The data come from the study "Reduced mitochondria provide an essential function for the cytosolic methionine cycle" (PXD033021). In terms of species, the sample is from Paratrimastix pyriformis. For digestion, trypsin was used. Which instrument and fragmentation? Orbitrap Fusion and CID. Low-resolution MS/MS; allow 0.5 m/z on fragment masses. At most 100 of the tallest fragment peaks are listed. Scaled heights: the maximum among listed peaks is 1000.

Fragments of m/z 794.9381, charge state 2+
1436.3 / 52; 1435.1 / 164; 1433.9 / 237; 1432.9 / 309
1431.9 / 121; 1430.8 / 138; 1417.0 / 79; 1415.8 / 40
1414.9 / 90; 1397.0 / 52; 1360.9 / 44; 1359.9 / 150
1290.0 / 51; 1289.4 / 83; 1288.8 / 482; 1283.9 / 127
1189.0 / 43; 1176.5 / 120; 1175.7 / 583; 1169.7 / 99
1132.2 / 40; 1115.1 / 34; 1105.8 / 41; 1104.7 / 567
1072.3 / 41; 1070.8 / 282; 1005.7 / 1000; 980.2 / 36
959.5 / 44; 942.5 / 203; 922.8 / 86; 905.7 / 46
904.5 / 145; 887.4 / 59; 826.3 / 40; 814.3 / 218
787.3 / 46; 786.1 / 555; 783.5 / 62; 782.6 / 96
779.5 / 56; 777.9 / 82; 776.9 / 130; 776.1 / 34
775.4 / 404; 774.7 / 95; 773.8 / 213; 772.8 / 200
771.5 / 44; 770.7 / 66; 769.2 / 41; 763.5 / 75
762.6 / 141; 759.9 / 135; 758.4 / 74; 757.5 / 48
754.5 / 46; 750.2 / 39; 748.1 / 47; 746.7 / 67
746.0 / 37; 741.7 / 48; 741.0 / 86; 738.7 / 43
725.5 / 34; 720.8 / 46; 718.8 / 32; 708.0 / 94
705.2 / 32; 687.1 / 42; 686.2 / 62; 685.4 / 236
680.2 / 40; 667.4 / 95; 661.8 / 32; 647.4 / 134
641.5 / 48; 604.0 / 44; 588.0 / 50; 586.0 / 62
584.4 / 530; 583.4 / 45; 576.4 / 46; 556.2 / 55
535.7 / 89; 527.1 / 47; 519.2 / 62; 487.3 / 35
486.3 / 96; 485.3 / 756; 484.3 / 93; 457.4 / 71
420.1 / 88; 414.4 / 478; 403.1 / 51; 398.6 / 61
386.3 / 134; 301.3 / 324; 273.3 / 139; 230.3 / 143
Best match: [+229.1629]-ALAVTEQQVNMR [near certain]
Modifications: a TMT 6/10/11-plex tag on the N-terminus | Elemental formula: C64[13C]4H118N19[15N]O21S | Precursor error: +0.7 ppm | Matched intensity: 60% | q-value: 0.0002 | Precursor neutral mass: 1587.862 Da | Residues the ladder does not order: none
Ions assigned: a1 = 273.3, b1 = 301.3, a2 = 386.3, b2 = 414.4, y3 = 420.1, a3 = 457.4, b3 = 485.3, b3 M+1 = 486.3, y4 = 519.2, b4 = 584.4, y5 = 647.4, b5-H2O = 667.4, b5 = 685.4, y6-H2O = 757.5, y6-NH3 = 758.4, y6 = 775.4, prec-H2O^2 = 786.1, y7-NH3 = 887.4, y7 = 904.5, y7 M+1 = 905.7, b7 = 942.5, y8 = 1005.7, b8 = 1070.8, y9 = 1104.7, y9 M+1 = 1105.8, b9 = 1169.7, y10 = 1175.7, b10 = 1283.9, y11 = 1288.8, b11 = 1414.9, b11 M+1 = 1415.8